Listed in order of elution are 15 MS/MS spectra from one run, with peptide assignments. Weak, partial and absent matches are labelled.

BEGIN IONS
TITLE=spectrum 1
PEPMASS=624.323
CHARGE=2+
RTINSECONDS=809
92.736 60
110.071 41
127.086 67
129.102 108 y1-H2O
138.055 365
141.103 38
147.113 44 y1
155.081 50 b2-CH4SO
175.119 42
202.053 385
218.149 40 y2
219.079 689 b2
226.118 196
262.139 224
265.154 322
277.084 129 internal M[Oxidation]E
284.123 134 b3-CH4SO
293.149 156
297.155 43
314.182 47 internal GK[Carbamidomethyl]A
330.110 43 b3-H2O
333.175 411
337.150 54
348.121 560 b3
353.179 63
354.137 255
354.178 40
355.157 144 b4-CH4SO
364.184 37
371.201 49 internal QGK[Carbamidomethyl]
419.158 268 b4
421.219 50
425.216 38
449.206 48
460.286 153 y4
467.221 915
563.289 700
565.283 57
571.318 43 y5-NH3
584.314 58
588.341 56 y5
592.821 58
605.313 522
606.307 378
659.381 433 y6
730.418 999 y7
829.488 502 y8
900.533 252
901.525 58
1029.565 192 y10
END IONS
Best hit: AM[Oxidation]EAVAAQGK[Carbamidomethyl]AK (prob. 75%)

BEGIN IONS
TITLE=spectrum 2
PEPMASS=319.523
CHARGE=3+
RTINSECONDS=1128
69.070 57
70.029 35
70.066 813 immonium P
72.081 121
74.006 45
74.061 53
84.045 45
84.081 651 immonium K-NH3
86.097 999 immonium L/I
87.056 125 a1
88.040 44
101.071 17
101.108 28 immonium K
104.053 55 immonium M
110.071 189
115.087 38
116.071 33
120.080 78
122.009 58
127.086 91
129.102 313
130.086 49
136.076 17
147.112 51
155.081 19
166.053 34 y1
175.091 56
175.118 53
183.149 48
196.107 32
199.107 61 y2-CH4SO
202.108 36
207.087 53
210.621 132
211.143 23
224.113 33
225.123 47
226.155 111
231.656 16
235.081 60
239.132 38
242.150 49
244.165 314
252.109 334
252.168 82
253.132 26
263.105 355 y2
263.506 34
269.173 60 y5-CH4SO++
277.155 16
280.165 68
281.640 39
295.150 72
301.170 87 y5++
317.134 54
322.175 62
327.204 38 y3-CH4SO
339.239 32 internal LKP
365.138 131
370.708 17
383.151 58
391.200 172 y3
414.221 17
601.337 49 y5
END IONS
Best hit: NLKPIKPM[Oxidation] (prob. 30%)

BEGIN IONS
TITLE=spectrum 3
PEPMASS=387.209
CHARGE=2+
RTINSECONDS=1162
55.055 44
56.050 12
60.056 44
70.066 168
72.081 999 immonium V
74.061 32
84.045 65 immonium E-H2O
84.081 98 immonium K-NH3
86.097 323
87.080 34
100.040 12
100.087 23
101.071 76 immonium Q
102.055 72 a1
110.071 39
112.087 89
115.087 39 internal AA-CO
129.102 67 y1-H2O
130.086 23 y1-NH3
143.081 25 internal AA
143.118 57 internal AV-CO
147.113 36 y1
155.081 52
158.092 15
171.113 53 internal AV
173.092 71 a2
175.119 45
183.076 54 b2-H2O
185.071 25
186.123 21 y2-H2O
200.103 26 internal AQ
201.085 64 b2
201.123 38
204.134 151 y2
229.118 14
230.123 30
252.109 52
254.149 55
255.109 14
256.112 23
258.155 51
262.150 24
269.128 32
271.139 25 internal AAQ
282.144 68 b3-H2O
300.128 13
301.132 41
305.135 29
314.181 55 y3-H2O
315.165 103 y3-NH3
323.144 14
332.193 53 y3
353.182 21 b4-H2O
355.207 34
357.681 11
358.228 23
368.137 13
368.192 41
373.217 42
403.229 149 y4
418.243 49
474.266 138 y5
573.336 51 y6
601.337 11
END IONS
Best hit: EAVAAQGK (prob. 99%)
Formula: C32H56N10O12
Share of listed intensity explained: 62%
Stretches of unproven order: E1-A2

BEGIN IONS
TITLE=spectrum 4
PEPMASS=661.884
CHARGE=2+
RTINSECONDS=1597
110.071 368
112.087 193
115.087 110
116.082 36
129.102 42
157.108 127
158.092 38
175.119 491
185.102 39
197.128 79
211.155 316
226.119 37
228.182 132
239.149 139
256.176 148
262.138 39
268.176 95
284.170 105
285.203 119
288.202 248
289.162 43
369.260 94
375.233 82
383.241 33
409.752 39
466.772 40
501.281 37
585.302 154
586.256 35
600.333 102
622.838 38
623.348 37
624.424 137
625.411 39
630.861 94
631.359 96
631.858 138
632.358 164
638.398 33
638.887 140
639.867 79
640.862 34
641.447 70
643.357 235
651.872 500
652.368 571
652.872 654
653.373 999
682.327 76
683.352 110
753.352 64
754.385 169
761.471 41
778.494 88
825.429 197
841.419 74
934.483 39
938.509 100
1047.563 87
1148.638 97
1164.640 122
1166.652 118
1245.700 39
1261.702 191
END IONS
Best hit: unidentified

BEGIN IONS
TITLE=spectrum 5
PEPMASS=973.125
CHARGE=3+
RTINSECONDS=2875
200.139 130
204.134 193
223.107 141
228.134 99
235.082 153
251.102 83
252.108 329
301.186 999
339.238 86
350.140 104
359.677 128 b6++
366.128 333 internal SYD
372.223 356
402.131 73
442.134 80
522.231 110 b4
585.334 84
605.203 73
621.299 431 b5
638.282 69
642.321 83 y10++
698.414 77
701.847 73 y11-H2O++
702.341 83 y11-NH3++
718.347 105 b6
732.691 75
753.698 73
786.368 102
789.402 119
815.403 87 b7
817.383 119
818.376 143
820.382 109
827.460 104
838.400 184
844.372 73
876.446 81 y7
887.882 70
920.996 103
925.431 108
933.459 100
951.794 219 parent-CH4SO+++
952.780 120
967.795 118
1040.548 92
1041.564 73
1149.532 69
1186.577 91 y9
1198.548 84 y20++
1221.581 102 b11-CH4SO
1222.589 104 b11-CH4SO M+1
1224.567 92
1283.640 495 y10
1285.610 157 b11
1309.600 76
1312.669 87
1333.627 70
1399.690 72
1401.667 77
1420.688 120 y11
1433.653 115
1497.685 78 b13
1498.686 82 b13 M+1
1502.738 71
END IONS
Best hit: RSYDVPPPPM[Oxidation]EPDHPFYSNISK[Carbamidomethyl]DR (prob. 30%)

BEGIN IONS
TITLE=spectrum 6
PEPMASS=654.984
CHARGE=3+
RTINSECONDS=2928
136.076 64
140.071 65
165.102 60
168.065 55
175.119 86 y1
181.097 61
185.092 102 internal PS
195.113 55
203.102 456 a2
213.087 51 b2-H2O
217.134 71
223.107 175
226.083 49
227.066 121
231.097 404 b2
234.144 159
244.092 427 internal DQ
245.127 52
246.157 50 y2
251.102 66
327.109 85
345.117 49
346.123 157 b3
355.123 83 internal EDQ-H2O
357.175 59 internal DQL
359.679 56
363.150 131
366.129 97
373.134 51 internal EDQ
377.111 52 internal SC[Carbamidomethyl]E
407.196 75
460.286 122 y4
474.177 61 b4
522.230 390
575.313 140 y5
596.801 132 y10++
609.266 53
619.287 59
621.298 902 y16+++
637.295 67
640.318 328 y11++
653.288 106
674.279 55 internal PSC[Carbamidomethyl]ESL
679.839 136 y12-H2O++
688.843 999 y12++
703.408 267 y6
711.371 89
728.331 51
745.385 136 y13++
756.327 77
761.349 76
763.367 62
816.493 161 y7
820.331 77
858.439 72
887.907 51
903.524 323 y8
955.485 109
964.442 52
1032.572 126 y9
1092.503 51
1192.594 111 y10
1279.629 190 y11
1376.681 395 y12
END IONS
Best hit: TEDQLPSC[Carbamidomethyl]ESLKDTIAR (prob. 99%)
Formula: C80H135N23O32S
Share of listed intensity explained: 69%
Stretches of unproven order: T14-I15

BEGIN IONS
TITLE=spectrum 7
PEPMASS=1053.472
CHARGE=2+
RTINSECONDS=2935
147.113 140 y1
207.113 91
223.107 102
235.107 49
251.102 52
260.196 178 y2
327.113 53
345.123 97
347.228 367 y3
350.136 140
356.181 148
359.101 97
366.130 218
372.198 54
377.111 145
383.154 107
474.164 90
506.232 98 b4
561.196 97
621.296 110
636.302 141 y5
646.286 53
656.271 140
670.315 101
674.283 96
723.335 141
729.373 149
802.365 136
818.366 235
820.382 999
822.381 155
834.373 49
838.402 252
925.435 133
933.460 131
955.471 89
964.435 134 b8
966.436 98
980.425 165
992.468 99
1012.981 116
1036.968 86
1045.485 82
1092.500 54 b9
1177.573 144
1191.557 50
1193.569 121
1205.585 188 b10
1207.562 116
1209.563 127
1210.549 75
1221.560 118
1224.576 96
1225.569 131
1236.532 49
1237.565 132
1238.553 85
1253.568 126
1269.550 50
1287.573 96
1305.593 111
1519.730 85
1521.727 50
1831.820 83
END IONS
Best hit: RYADLTEDQLPS[Phospho]C[Carbamidomethyl]ESLK with an M+1 precursor (prob. 65%); RYADLT[Phospho]EDQLPSC[Carbamidomethyl]ESLK with an M+1 precursor (prob. 25%)
The peaks do not settle the modification site.

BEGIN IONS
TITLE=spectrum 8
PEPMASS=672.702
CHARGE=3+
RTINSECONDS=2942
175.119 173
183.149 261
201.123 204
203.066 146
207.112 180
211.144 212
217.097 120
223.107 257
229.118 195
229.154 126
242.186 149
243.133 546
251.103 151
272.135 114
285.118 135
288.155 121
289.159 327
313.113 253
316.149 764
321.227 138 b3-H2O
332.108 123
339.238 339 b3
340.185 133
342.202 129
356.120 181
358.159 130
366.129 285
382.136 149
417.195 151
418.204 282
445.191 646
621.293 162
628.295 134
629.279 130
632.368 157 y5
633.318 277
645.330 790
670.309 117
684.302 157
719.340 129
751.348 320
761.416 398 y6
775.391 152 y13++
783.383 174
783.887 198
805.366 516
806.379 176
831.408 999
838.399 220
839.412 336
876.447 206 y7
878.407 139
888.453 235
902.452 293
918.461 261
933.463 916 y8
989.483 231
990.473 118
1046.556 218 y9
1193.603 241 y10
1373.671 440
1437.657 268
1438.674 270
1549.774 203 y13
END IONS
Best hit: KPIKPMQFLGDEETVRK (prob. 99%)
Formula: C90H150N24O26S
Share of listed intensity explained: 18%
Stretches of unproven order: K1-I3, P5-Q7, E13-K17

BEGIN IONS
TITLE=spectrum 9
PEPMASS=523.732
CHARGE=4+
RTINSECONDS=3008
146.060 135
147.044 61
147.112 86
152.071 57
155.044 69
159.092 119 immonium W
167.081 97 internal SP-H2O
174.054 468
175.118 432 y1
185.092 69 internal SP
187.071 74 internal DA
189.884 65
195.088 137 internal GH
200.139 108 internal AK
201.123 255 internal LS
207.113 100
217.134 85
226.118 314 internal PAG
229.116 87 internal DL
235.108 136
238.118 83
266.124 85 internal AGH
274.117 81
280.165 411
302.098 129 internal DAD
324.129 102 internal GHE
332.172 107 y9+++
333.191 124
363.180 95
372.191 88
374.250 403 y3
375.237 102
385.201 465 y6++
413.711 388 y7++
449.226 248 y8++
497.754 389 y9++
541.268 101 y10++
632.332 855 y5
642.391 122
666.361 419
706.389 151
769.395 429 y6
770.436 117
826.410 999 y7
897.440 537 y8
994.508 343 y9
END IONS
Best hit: SC[Carbamidomethyl]WYDADLSPAGHEEAKR (prob. 90%)
Formula: C89H130N26O31S
Share of listed intensity explained: 70%
Stretches of unproven order: S1-L8, A16-K17

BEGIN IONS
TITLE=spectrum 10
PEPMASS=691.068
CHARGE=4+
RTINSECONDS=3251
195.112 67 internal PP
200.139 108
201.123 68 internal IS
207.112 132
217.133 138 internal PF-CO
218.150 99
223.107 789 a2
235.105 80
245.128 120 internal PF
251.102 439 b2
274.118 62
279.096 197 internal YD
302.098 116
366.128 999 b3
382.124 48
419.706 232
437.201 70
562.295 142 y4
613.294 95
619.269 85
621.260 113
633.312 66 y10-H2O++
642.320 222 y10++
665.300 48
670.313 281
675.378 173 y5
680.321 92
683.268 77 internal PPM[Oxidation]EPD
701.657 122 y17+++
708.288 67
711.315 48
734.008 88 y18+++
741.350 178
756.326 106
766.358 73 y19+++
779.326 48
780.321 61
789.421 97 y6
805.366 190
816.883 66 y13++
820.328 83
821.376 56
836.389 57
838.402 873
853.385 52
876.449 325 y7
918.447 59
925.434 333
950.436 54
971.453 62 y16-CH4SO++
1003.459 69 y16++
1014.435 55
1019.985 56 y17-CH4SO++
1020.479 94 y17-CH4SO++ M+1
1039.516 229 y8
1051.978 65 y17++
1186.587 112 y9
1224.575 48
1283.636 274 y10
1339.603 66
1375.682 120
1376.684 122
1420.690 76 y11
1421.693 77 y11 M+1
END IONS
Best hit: SYDVPPPPM[Oxidation]EPDHPFYSNISK[Carbamidomethyl]DR (prob. 60%); SYDVPPPPM[Oxidation]EPDHPFYSNISKD[Carbamidomethyl]R (prob. 5%)
The peaks do not settle the modification site.

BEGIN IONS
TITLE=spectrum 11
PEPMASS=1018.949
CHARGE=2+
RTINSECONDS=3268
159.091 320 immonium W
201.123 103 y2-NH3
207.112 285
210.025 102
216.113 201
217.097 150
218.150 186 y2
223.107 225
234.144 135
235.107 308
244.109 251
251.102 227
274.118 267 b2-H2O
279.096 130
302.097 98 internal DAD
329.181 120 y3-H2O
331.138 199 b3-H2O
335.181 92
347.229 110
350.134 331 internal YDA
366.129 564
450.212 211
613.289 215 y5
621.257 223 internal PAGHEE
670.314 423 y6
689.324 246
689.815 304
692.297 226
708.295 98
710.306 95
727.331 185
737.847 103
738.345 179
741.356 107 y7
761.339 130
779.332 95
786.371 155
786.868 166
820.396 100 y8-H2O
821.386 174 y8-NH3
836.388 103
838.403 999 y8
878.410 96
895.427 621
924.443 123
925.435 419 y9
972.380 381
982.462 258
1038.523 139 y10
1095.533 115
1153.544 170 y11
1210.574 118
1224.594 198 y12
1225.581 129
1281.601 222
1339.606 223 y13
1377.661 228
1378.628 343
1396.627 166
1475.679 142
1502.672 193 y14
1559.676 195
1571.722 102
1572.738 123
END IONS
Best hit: [Carbamidomethyl]-FSGWYDADLSPAGHEEAK (prob. 30%); FSGWYDAD[Carbamidomethyl]LSPAGHEEAK (prob. 20%); FSGWYD[Carbamidomethyl]ADLSPAGHEEAK (prob. 15%)
The peaks do not settle the modification site.

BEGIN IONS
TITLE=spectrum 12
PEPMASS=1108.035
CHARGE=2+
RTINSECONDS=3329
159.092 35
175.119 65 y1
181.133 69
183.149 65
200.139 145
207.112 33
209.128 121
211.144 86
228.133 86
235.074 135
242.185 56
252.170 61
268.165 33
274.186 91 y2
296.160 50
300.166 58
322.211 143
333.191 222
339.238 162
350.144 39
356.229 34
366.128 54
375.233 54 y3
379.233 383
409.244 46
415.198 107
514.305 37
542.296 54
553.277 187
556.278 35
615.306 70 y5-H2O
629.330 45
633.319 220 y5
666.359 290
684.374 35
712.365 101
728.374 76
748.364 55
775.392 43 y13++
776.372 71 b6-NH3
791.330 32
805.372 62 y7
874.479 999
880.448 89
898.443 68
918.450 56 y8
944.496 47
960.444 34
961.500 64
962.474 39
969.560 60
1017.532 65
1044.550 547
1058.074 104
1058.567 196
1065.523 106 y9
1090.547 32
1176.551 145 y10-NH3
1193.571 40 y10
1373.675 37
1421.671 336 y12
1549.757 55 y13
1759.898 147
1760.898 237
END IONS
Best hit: ELKP[Oxidation]T[Phospho]KPMQFLGDEETVR with an M+1 precursor (prob. 90%)
Formula: C93H153N24O34PS
Share of listed intensity explained: 19%
Stretches of unproven order: E1-T5, P7-M8, G12-D13

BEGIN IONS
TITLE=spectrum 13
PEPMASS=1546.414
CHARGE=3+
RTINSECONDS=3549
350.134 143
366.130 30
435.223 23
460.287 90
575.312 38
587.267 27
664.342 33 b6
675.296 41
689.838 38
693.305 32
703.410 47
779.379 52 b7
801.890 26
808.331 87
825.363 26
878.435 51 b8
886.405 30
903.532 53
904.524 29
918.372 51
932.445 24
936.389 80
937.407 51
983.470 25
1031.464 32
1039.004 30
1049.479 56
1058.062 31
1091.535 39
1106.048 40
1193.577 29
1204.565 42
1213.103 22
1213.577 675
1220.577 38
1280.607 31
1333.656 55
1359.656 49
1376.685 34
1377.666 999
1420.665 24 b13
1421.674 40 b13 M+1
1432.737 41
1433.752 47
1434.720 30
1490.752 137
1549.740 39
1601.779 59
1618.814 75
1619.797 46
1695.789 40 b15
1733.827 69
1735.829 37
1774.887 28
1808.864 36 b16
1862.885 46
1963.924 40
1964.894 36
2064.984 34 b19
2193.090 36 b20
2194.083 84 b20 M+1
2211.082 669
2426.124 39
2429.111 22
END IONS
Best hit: LGEHNIDVLEGNEQFINAAKIIT[Phospho]HPNFNGNT[Phospho]LDNDIMLIK with an M+2 precursor (prob. 35%); LGEHNIDVLEGNEQFINAAKIIT[Phospho]HPNFN[Deamidated]GNT[Phospho]LDNDIMLIK with an M+1 precursor (prob. 15%)
The 1 Da shift has two readings: isotope or deamidation.

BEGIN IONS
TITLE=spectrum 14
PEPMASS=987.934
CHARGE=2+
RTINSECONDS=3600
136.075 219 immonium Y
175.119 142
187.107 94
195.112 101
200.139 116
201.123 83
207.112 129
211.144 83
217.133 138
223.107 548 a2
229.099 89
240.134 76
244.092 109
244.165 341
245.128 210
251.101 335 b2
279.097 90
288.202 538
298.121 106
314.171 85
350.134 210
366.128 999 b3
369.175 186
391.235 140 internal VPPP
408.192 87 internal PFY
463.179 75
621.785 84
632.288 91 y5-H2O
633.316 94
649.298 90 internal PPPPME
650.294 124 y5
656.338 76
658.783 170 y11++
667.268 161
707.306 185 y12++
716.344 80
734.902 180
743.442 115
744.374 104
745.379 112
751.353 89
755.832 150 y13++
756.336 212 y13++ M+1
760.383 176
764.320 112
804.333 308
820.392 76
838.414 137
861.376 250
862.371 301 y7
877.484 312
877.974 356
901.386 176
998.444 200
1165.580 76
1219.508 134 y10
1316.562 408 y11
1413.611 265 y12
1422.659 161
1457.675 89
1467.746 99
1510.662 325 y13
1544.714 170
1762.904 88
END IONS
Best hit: SYDVPPPPMEPDHPFYS (prob. 99%)
Formula: C92H123N19O28S
Share of listed intensity explained: 41%
Stretches of unproven order: S1-Y2, P8-E10, P11-D12, H13-S17

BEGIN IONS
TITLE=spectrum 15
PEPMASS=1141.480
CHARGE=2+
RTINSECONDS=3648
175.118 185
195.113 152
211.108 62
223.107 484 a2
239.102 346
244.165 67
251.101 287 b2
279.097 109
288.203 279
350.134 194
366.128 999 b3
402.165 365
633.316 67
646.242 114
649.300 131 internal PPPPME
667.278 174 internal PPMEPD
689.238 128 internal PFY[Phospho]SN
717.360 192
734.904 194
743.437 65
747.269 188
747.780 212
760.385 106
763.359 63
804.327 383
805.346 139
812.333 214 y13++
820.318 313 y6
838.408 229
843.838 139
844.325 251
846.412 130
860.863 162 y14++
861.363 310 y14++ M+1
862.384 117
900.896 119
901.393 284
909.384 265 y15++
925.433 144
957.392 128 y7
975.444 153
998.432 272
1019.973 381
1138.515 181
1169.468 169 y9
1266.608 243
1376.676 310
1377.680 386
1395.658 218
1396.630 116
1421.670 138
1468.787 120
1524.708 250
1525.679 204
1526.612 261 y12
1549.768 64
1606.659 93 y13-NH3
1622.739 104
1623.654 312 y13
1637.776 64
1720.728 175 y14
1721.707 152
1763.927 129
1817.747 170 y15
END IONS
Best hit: SYDVPPPPMEPDHPFY[Phospho]SNI (prob. 90%); SYDVPPPPMEPDHPFYS[Phospho]NI (prob. 5%)
The peaks do not settle the modification site.
Formula: C102H141N22O34PS
Share of listed intensity explained: 36%
Stretches of unproven order: S1-Y2, P8-E10, P11-D12, P14-I19

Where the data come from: Derived from Homo sapiens. PGAM1 immunoprecipitated from A549 cells, SDS-PAGE, in-gel reduction, alkylation and trypsin/chymotrypsin digestion; nano-LC C18 (Easy-nLC 1200) on Q Exactive, positive mode, data-dependent HCD, m/z 300-1800. The sample: strain: A549; material: cells; extract: PGAM1 immunoprecipitate, in-gel digest. Proteins were digested with trypsin. Instrument: Q Exactive HF; fragmentation: HCD.